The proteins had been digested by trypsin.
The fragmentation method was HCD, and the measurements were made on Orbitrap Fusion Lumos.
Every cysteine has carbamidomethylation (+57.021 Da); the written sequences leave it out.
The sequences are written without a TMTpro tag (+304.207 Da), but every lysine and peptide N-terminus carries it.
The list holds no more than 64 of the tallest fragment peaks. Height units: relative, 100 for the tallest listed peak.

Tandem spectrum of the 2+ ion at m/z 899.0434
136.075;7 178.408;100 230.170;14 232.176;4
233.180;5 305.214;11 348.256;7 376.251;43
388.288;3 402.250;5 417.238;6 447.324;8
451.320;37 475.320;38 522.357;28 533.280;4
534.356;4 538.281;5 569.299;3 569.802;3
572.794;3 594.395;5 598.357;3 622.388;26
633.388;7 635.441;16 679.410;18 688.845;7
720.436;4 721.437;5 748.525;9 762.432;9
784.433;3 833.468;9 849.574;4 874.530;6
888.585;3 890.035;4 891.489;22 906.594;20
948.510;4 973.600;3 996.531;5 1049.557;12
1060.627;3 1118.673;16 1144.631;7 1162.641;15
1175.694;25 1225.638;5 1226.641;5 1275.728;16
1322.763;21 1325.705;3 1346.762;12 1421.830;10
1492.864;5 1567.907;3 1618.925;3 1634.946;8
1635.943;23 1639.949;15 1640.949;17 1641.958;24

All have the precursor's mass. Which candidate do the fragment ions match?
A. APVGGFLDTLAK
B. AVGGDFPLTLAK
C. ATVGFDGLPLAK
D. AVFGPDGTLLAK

Candidate D, AVFGPDGTLLAK.

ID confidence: 99%
Peak annotations:
tag ion 305.214
a1 348.256
b1 376.251
a2 447.324
y1 451.320
b2 475.320
y2 522.357
a3 594.395
b3 622.388
y3 635.441
b4 679.410
y4 748.525
y5 849.574
y6-H2O 888.585
p-H2O^2 890.035
b6 891.489
y6 906.594
b7 948.510
b8 1049.557
y8 1118.673
b9-H2O 1144.631
b9 1162.641
y9 1175.694
b10 1275.728
y10 1322.763
b11 1346.762
y11 1421.830